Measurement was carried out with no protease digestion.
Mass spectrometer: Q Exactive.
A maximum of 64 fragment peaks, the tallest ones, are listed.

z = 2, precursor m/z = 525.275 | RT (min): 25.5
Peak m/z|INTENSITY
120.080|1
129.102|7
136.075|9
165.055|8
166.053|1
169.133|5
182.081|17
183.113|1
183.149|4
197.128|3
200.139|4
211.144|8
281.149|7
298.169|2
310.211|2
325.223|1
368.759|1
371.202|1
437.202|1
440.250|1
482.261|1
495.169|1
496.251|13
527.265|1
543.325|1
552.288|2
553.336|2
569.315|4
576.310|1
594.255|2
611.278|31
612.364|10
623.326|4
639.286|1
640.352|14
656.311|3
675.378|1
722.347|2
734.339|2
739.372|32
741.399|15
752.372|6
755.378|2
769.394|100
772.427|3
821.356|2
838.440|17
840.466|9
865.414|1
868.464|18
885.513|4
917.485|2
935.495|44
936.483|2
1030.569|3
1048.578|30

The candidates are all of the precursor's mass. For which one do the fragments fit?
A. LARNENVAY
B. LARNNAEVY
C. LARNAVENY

The answer is B.

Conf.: high
Peak assignments: immonium Y (136.075); y(1) (182.081); y(2) (281.149); b(5)-NH3 (552.288); b(5) (569.315); b(6)-NH3 (623.326); b(6) (640.352); a(7) (741.399); b(7)-NH3 (752.372); b(7) (769.394); a(8) (840.466); y(7) (865.414); b(8) (868.464)